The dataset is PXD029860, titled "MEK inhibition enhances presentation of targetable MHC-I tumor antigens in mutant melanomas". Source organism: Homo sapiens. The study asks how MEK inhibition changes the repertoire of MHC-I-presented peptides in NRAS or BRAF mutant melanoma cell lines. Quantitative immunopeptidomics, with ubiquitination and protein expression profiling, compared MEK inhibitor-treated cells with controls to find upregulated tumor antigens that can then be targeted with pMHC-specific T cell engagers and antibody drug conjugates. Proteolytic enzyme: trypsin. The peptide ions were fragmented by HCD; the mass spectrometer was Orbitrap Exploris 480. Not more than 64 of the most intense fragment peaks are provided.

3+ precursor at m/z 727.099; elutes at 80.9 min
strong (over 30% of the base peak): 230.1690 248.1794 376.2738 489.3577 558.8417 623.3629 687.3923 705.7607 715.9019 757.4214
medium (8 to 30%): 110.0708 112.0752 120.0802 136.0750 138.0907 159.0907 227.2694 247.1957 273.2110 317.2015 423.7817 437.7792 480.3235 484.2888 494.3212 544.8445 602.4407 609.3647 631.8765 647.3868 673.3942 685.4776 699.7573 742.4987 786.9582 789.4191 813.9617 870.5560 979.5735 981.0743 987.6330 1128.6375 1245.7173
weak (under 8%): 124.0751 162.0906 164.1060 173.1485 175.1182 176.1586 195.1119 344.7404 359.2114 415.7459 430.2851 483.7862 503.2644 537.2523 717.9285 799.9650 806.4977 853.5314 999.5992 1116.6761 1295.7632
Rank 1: (tmt)-K(tmt)TWLEEQGM(ox)ILK(tmt) (0.99)
Modified residues: a TMT 6/10/11-plex tag on the N-terminus, a TMT 6/10/11-plex tag on K1, oxidation on M9 and a TMT 6/10/11-plex tag on K12
Share of listed intensity explained: 55%
Bond coverage: 10 of 11
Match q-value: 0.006
Protein match: DNA ligase 1 (LIG1, P18858)
Protein positions: 493-504
Taxon: Homo sapiens
Neutral mass: 2178.275 Da
Order not shown by the fragments: K1-T2
Annotated peaks:
159.0907  imm(W)
230.1690  cleaved tag
344.7404  b2(2+)
376.2738  y1
437.7792  b3(2+)
489.3577  y2
494.3212  b4(2+)
558.8417  b5(2+)
602.4407  y3
623.3629  b6(2+)
685.4776  y4-CH4SO
687.3923  b7(2+)
705.7607  precursor-CH4SO(3+)
715.9019  b8(2+)
742.4987  y5-CH4SO
789.4191  b9(2+)
806.4977  y5
870.5560  y6-CH4SO
987.6330  b4
999.5992  y7-CH4SO
1116.6761  b5
1128.6375  y8-CH4SO
1245.7173  b6